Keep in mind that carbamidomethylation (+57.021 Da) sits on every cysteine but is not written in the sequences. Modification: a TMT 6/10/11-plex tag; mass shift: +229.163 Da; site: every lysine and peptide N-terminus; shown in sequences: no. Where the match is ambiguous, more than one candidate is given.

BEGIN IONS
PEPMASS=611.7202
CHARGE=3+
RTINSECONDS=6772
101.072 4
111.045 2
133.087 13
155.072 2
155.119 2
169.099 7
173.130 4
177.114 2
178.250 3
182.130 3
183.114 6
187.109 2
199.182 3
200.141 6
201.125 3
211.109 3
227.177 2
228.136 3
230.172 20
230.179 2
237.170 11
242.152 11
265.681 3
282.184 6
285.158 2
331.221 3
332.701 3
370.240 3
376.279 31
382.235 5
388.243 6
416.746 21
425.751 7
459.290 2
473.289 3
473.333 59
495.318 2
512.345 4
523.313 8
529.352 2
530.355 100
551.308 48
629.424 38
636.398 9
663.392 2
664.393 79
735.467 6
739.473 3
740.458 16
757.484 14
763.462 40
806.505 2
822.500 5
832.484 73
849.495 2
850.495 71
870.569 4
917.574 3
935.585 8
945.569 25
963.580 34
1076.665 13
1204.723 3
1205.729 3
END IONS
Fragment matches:
- 376.279: y1
- 473.333: y2
- 237.170: y2^2+
- 530.355: y3
- 265.681: y3^2+
- 629.424: y4
- 757.484: y5
- 870.569: y6
- 331.221: b1
- 388.243: b2
- 551.308: b3
- 664.393: b4
- 763.462: b5
- 850.495: b6
- 963.580: b7
- 1076.665: b8
- 1204.723: b9
- 512.345: y3-H2O
- 740.458: y5-NH3
- 832.484: b6-H2O
- 945.569: b7-H2O
- 523.313: a3
- 636.398: a4
- 735.467: a5
- 822.500: a6
- 935.585: a7
- 169.099: int. VS-H2O
- 173.130: int. SL-CO
- 183.114: int. SL-H2O
- 187.109: int. VS
- 199.182: int. LI-CO
- 200.141: int. QV-CO
- 201.125: int. SL
- 227.177: int. LI
- 228.136: int. QV
- 242.152: int. IQ
- 285.158: int. QVG
- 101.072: imm(Q)
- 230.172: cleaved tag
- 1205.729: b9 isotope
Proposed sequence: TGYLVSLIQVGPK
Probability correct: 99%
Elemental formula: C80[13C]8H147N17[15N]2O22; Theoretical neutral mass: 1832.1177 Da; Share of listed intensity explained: 89%; Backbone bonds with an ion: 12 of 12

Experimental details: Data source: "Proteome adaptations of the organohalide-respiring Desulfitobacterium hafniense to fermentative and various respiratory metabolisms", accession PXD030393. The sample was taken from Desulfitobacterium hafniense DCB-2. Sample conditions: strain: DCB-2; material: cells; extract: OFF-Gel peptide fraction; fraction: 12. The protease used was trypsin. Spectra were recorded on Orbitrap Fusion Lumos using HCD fragmentation.